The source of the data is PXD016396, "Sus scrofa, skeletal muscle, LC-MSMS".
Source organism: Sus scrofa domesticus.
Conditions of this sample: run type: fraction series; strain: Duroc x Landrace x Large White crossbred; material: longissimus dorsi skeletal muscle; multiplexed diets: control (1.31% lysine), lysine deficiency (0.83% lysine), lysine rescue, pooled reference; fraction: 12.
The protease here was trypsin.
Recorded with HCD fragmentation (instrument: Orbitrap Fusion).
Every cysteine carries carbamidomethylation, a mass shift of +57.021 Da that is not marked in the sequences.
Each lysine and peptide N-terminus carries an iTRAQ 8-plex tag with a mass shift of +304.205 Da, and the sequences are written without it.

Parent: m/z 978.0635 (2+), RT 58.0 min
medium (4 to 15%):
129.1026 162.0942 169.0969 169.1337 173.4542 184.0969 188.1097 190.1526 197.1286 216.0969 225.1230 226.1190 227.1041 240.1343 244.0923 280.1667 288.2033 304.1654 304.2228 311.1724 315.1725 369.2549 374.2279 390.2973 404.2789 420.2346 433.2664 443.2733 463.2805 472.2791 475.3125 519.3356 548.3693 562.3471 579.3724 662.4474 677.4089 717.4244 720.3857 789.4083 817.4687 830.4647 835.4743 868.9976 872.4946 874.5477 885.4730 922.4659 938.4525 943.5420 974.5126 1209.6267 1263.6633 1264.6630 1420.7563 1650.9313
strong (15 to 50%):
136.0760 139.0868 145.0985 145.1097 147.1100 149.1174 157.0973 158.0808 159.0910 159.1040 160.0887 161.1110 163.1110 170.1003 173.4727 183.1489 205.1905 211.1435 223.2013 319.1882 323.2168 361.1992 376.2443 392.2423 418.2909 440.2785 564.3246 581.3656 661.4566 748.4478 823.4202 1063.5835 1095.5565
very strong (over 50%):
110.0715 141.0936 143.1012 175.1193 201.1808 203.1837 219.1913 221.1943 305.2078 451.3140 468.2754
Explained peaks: y1+ +K = 451.3140, y2+ +Q = 579.3724, b1+ +S = 392.2423, b2+ +A = 463.2805, b3+ +T = 564.3246, b4+ +L = 677.4089, b5+ +A = 748.4478, b6+ +S = 835.4743, b8+ +ID = 1063.5835, b10+ +AE = 1263.6633, y2-NH3+ = 562.3471, b6-H2O+ = 817.4687, tag ion = 305.2078, b10+ isotope = 1264.6630
ID: SATLASIDAELQK - 90%
PTMs: only the fixed ones
Intensity explained: 15%
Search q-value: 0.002
Taxon: Sus scrofa
Neutral mass: 1954.112 Da
Stretches of unproven order: I7-D8, A9-E10